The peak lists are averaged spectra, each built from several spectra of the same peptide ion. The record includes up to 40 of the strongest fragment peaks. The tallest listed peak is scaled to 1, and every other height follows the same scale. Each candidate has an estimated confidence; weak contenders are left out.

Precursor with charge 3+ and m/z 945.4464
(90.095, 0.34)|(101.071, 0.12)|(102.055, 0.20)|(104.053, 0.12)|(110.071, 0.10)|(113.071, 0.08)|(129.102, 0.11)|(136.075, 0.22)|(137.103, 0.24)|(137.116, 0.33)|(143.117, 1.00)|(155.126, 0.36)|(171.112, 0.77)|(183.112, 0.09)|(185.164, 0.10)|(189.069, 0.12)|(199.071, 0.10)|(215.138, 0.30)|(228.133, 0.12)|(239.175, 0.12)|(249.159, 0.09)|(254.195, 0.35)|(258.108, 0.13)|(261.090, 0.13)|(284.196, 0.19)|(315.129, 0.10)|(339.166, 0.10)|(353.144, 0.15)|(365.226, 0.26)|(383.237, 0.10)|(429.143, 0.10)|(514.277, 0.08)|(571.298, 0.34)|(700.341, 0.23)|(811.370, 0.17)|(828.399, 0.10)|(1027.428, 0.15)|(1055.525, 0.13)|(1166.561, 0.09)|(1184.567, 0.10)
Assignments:
- 171.112: b2 +AV
- 284.196: b3 +I
- 143.117: a2
- 315.129: int. QEG
- 101.071: imm. Q
- 102.055: imm. E
- 104.053: imm. M
Leading candidate: AVIESEN[+0.9840]SAERDQLLEN[+0.9840]LQEGMEVK[+0.9840] (speculative, 10%); alternatively AVIESENSAERDQLLEN[+0.9840]LQ[+0.9840]EGMEVK[+0.9840] (speculative, 10%); alternatively AVIESEN[+0.9840]SAERDQLLENLQ[+0.9840]EGMEVK[+0.9840] (speculative, 10%); alternatively AVIESEN[+0.9840]SAERDQ[+0.9840]LLENLQEGMEVK[+0.9840] (speculative, 5%)

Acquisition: Sample species: Escherichia coli. The fragments were produced by HCD.